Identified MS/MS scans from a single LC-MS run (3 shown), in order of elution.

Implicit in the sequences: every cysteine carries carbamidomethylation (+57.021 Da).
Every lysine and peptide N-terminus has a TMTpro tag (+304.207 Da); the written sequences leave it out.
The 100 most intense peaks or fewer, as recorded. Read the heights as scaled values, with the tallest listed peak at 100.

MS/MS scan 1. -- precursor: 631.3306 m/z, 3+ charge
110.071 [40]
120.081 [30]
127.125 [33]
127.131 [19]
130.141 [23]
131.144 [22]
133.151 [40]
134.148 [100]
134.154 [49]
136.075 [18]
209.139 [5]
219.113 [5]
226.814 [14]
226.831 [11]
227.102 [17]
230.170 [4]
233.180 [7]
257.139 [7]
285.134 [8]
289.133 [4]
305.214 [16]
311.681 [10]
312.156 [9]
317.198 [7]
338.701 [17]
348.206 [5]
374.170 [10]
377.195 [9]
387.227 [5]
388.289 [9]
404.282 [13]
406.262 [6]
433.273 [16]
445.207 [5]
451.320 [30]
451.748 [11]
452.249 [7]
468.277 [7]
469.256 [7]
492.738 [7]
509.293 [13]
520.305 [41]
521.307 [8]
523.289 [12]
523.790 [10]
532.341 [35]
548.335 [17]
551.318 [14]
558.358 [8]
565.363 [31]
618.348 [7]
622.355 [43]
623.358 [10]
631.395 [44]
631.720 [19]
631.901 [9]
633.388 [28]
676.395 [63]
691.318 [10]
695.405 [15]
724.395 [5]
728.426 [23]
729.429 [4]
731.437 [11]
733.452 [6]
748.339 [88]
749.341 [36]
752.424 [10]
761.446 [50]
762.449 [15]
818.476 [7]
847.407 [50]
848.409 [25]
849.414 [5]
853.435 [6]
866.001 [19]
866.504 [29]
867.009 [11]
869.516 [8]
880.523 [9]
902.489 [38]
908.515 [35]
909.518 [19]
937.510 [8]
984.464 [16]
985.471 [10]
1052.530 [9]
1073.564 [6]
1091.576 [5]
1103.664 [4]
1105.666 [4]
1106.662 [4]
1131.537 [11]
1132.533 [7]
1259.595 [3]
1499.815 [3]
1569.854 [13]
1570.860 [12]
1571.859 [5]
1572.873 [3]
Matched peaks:
  110.071 immonium H
  120.081 immonium F
  127.125 tag reporter
  127.131 tag reporter
  130.141 tag reporter
  131.144 tag reporter
  133.151 tag reporter
  134.148 tag reporter
  134.154 tag reporter
  289.133 y2-17
  305.214 whole tag
  377.195 y3
  406.262 b1
  492.738 y10^2
  520.305 b2
  521.307 b2 M+1
  523.289 b6^2
  523.790 b6^2 M+1
  633.388 b3
  691.318 y7
  733.452 a4
  748.339 y8
  749.341 y8 M+1
  761.446 b4
  762.449 b4 M+1
  847.407 y9
  848.409 y9 M+1
  849.414 y9 M+2
  880.523 a5
  908.515 b5
  909.518 b5 M+1
  984.464 y10
  985.471 y10 M+1
  1131.537 y11
  1132.533 y11 M+1
  1259.595 y12
Peptide call: TNLQFHVGGAGEAMR (99%)
Elemental formula: C75[13C]7H131N23[15N]2O24S
Matched intensity: 52%

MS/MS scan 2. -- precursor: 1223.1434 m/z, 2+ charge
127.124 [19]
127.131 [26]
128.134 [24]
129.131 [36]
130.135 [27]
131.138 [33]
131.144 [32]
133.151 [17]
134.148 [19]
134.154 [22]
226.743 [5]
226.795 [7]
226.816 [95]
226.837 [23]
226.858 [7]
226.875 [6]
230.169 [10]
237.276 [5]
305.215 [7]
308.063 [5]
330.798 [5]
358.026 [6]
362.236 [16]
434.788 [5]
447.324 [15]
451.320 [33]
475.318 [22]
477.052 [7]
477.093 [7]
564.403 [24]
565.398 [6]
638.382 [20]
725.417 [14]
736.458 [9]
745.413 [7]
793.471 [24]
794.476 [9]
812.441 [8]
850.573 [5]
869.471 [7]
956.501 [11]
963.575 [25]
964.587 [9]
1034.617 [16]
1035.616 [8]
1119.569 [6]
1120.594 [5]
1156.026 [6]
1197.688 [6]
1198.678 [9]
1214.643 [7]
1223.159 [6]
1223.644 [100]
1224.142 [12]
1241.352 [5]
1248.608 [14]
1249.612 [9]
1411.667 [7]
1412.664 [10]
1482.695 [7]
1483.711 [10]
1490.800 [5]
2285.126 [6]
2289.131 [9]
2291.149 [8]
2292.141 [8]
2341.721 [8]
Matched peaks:
  127.124 tag reporter
  127.131 tag reporter
  128.134 tag reporter
  129.131 tag reporter
  130.135 tag reporter
  131.138 tag reporter
  131.144 tag reporter
  133.151 tag reporter
  134.148 tag reporter
  134.154 tag reporter
  305.215 whole tag
  362.236 b1
  447.324 a2
  451.320 y1
  475.318 b2
  564.403 y2
  638.382 b3
  725.417 b4
  736.458 y4
  793.471 y5
  794.476 y5 M+1
  812.441 b5
  869.471 b6
  956.501 b7
  963.575 y7
  1034.617 y8
  1035.616 y8 M+1
  1119.569 b8
  1197.688 y9
  1214.643 precursor-17^2
  1248.608 b9
  1249.612 b9 M+1
  1411.667 b10
  1412.664 b10 M+1
  1482.695 b11
Peptide call: GIYSSGSYEYAGLGGDLK (99%)
Elemental formula: C98[13C]14H171N21[15N]4O35
Matched intensity: 59%

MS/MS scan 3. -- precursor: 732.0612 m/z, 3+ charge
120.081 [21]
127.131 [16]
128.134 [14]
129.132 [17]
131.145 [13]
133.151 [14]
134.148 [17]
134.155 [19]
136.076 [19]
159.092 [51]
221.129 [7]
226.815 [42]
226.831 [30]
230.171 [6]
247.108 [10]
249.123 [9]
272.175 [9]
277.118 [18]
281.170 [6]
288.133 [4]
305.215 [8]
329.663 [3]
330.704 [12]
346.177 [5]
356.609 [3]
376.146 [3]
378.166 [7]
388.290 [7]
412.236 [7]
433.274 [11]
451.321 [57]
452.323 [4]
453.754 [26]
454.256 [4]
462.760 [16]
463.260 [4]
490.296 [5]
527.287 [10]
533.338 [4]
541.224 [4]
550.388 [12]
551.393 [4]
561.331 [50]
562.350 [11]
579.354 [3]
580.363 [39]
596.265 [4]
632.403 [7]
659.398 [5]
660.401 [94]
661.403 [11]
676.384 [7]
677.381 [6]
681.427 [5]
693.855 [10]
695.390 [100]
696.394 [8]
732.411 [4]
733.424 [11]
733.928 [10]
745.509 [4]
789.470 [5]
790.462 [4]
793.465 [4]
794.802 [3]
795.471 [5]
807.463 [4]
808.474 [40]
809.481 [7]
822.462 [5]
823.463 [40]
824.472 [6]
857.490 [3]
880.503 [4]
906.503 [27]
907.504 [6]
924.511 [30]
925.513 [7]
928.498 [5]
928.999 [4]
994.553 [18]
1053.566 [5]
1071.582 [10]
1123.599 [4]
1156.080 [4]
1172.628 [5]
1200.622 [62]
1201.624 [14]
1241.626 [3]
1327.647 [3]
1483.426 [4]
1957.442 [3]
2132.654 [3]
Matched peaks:
  120.081 immonium F
  127.131 tag reporter
  128.134 tag reporter
  129.132 tag reporter
  131.145 tag reporter
  133.151 tag reporter
  134.148 tag reporter
  134.155 tag reporter
  136.076 immonium Y
  159.092 immonium W
  221.129 int(TF-28)
  249.123 int(TF)
  277.118 int(FE)
  305.215 whole tag
  378.166 int(TFE)
  433.274 b1
  451.321 y1
  452.323 y1 M+1
  490.296 b2
  533.338 a3
  561.331 b3
  562.350 y2-18
  580.363 y2
  632.403 a4
  660.401 b4
  661.403 b4 M+1
  677.381 y3-18
  695.390 y3
  696.394 y3 M+1
  790.462 y4-18
  795.471 a5
  808.474 y4
  809.481 y4 M+1
  823.463 b5
  824.472 b5 M+1
  906.503 b6-18
  907.504 b6-18 M+1
  924.511 b6
  925.513 b6 M+1
  994.553 y5
  1053.566 b7-18
  1071.582 b7
  1123.599 y6
  1172.628 a8
  1200.622 b8
  1201.624 b8 M+1
Peptide call: QGAVYTFEWIDEK (99%)
Elemental formula: C90[13C]14H154N18[15N]4O29
Matched intensity: 73%

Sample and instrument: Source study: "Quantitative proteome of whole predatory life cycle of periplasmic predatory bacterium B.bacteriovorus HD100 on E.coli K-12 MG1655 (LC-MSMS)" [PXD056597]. The analysed material came from Bdellovibrio bacteriovorus HD100. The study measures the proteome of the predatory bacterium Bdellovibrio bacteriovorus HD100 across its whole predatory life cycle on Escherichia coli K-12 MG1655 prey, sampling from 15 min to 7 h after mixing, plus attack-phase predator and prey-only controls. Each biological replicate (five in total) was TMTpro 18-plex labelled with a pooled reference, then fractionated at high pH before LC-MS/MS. Conditions of this sample: strain: HD100 and K-12 MG1655; material: cell pellet; genotype: wild type; medium: Ca/HEPES buffer. The enzyme used for digestion was trypsin. MS/MS acquired on Orbitrap Fusion Lumos.